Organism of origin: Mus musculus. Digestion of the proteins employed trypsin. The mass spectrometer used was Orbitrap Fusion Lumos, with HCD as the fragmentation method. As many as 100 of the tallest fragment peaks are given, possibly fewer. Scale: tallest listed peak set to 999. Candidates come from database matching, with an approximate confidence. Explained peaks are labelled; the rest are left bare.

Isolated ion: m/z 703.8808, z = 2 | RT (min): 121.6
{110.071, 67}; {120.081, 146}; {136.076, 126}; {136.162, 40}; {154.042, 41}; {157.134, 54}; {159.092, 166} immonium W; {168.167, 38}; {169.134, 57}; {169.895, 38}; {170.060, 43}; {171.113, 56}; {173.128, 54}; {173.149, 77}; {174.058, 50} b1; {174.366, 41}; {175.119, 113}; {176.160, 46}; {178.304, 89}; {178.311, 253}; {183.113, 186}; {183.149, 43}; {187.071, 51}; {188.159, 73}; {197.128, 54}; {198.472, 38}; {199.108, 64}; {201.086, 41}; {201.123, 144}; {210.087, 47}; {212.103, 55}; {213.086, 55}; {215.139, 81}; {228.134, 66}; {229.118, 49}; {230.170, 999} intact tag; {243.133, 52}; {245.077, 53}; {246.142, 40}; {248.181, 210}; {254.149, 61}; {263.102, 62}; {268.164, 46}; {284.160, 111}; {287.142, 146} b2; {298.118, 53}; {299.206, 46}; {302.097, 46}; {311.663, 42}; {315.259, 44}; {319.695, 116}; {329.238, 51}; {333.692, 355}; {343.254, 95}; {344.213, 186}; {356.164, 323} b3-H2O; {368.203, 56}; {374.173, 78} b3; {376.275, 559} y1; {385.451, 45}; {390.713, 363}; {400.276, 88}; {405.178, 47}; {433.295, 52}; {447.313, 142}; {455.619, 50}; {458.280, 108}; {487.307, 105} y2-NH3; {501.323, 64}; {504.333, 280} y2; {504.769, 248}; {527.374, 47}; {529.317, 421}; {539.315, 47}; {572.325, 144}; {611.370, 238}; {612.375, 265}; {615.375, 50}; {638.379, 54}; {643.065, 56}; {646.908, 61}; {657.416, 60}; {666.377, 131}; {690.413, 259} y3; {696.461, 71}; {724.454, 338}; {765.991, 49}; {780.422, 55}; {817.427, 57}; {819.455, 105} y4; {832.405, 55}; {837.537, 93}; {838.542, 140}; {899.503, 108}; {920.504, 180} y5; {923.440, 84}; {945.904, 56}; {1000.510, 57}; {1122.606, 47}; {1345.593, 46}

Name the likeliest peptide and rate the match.
[+42.0106]-MISITEWQK[+229.1629] (confidence 0.99)

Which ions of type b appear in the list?
b1, b2 and b3.